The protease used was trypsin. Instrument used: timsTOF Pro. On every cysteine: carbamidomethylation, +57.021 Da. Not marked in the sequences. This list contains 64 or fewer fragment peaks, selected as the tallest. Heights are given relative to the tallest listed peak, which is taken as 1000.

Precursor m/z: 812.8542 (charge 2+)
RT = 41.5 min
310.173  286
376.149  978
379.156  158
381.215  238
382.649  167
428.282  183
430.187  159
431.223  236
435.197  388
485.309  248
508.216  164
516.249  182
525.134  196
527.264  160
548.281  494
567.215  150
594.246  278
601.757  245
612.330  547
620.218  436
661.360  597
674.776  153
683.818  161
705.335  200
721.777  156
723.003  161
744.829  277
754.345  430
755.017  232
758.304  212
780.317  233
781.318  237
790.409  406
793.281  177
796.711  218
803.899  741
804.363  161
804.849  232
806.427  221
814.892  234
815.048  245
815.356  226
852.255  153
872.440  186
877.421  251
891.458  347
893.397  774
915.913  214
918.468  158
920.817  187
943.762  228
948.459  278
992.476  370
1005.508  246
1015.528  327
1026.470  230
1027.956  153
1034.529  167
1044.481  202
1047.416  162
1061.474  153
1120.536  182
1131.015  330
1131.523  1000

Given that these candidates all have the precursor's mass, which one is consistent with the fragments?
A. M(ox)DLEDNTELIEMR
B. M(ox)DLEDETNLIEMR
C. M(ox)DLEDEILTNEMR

Option A, M(ox)DLEDNTELIEMR. The counts of b and y ions that match are 9 for A, 7 for B and 5 for C.

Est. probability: 99%
Peak identities:
b(3)	376.149
y(3)	435.197
y(4)	548.281
b(5)	620.218
y(5)	661.360
y(6)	790.409
precursor-NH3²⁺	804.363
y(7)	891.458
y(8)	1005.508
y(9)	1120.536